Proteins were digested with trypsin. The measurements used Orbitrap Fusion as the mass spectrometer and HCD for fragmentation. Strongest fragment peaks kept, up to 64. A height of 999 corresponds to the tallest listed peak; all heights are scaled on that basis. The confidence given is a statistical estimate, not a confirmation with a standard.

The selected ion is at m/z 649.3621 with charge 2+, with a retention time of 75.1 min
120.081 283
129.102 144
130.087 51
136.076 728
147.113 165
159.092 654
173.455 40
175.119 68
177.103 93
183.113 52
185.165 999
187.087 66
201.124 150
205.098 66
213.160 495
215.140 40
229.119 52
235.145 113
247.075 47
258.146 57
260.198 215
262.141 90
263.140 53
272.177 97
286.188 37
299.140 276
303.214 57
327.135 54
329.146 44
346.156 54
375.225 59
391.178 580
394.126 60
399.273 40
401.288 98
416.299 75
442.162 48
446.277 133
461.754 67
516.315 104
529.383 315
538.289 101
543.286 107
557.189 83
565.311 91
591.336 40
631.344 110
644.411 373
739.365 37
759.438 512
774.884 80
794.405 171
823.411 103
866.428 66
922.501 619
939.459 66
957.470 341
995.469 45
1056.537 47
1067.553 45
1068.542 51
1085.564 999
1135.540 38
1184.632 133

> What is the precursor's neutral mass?
A neutral mass of 1296.710 Da follows from (m/z − 1.00728) × 2.

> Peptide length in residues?
The peptide is 10 residues long.

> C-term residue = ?
Lysine, written K.

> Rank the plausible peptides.
IVYYDDILRK [near certain, 99%]

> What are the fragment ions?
{"129.102": "y1-H2O", "130.087": "y1-NH3", "136.076": "imm Y", "147.113": "y1", "185.165": "a2", "201.124": "internal-DI-CO", "213.160": "b2", "229.119": "internal-DI", "235.145": "internal-VY-CO", "263.140": "internal-VY", "286.188": "y2-NH3", "299.140": "internal-YY-CO", "303.214": "y2", "327.135": "internal-YY", "394.126": "internal-YDD", "399.273": "y3-NH3", "416.299": "y3", "442.162": "internal-YYD", "461.754": "y7²⁺", "529.383": "y4", "543.286": "y8²⁺", "557.189": "internal-YYDD", "644.411": "y5", "759.438": "y6", "922.501": "y7", "1067.553": "y8-H2O", "1068.542": "y8-NH3", "1085.564": "y8", "1184.632": "y9"}